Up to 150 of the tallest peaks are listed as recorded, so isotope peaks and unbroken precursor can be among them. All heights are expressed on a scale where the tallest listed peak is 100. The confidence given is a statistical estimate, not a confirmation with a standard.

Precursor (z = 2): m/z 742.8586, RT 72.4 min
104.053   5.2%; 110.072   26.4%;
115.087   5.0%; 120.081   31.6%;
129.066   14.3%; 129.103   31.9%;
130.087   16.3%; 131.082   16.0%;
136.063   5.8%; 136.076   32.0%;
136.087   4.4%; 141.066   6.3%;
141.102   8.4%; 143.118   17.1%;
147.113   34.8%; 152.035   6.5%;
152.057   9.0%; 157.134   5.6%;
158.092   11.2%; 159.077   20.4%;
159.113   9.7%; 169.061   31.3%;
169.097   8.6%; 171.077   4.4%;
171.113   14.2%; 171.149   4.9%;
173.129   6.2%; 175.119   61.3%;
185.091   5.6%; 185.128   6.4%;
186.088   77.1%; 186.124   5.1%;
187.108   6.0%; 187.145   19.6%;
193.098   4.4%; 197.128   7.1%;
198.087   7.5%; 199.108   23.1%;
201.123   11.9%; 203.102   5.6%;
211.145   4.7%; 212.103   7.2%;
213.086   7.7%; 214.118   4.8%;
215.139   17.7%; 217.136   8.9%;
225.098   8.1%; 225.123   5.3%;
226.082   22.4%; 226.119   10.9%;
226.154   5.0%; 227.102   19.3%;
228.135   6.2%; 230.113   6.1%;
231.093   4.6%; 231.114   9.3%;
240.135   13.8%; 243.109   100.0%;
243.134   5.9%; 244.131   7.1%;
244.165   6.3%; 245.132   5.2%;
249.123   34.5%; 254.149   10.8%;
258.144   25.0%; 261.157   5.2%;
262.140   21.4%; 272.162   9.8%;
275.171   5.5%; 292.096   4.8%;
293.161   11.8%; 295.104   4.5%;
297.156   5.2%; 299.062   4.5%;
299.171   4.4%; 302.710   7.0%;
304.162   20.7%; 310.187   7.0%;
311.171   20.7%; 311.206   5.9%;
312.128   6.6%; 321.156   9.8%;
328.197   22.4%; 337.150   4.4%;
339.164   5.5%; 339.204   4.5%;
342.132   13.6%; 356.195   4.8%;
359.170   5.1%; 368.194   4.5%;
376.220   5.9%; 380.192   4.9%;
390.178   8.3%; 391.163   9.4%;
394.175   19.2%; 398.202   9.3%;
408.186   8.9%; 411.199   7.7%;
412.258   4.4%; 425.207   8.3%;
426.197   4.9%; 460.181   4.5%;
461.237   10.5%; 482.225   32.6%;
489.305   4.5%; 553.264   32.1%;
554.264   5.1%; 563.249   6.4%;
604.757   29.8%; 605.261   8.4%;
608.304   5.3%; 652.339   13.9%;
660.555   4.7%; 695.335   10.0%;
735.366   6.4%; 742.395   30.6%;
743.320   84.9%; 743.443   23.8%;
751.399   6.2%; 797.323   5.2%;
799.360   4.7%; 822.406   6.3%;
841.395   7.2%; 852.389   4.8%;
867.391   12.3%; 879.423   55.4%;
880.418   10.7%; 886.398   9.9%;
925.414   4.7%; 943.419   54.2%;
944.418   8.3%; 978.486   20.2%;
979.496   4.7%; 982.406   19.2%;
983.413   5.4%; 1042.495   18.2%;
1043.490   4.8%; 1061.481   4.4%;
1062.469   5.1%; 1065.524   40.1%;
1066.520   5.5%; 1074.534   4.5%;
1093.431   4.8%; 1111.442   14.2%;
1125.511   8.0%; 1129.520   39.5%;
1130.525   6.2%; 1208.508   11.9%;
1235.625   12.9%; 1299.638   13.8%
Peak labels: 147.113 is y1 +K; 262.140 is y2 +D; 425.207 is y3 +Y; 482.225 is y4 +G; 553.264 is y5 +A; 799.360 is y7 +M(ox)V; 886.398 is y8 +S; 943.419 is y9 +G; 1042.495 is y10 +V; 1129.520 is y11 +S; 1299.638 is y13 +GL; 186.088 is b2 +GQ; 243.109 is b3 +G; 356.195 is b4 +L; 129.103 is y1-H2O; 130.087 is y1-NH3; 244.131 is y2-H2O; 735.366 is y7-CH4SO; 822.406 is y8-CH4SO; 879.423 is y9-CH4SO; 925.414 is y9-H2O; 978.486 is y10-CH4SO; 1065.524 is y11-CH4SO; 1235.625 is y13-CH4SO; 169.061 is b2-NH3; 225.098 is b3-H2O; 226.082 is b3-NH3; 339.164 is b4-NH3; 426.197 is b5-NH3; 158.092 is a2; 328.197 is a4; 228.135 is int VAG; 240.135 is int GLS-H2O; 258.144 is int GLS; 292.096 is int GSM(ox); 299.171 is int QGL; 391.163 is int VGSM(ox); 104.053 is immonium M; 136.076 is immonium Y; 554.264 is y5+i; 944.418 is y9+i; 979.496 is y10-CH4SO+i; 1043.490 is y10+i; 1066.520 is y11-CH4SO+i; 1130.525 is y11+i
Sequence: GQGLSVGSM(ox)VAGYDK [confident]
Modifications: oxidation on M9
Molecular formula: C62H101N17O23S
Monoisotopic mass: 1483.6977 Da
Precursor mass error: +3.3 ppm
Explained intensity: 44%
Bonds covered: 12 of 14
Observed mass: 1483.703 Da
Residues whose order the peaks leave open: G1-Q2, M9-V10

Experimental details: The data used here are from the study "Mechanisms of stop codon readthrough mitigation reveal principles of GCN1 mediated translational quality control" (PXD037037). The study's record names Caenorhabditis elegans and Homo sapiens. Digestion was done with trypsin. Instrument and fragmentation method: Q Exactive HF, HCD.